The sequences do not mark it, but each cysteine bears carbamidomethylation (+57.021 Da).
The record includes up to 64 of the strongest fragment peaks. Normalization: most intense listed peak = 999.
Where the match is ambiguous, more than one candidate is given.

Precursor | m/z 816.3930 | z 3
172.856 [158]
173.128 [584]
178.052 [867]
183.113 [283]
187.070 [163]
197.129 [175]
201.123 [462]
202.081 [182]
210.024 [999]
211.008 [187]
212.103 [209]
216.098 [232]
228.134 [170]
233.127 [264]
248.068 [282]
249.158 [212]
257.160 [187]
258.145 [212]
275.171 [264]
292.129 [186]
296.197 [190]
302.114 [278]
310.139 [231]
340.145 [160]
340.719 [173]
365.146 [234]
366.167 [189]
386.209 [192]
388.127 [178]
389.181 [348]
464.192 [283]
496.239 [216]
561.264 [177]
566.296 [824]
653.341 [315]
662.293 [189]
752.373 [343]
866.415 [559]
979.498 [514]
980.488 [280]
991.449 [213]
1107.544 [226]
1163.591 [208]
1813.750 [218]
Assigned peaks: 275.171 is y2; 566.296 is y4; 752.373 is y5; 866.415 is y6; 979.498 is y7; 201.123 is b2; 561.264 is b5; 991.449 is b10; 257.160 is y2-H2O; 258.145 is y2-NH3; 183.113 is b2-H2O; 296.197 is b3-H2O; 173.128 is a2; 365.146 is int(SNY); 464.192 is int(NWY)
Proposed peptides:
#1 VTISCSASQGISNYLNWYQQK: high, 90%
Mods: only the fixed ones
Formula: C107H163N29O35S
Precursor error: -0.6 ppm
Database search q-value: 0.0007
Neutral mass: 2446.157 Da
Stretches of unproven order: V1-T2, I3-C5, S6-G10, I11-Y14, Y18-Q19, Q20-K21

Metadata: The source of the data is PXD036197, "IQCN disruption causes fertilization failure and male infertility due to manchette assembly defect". The sample comes from Mus musculus. The sample: strain: C57BL/6J; material: testis; time: 8 weeks of age; extract: calmodulin immunoprecipitation eluate. The sample was digested using trypsin. The mass spectrometer used for acquisition was Q Exactive HF. Multiply charged fragments may be listed at their singly charged m/z, since the data were charge-deconvoluted.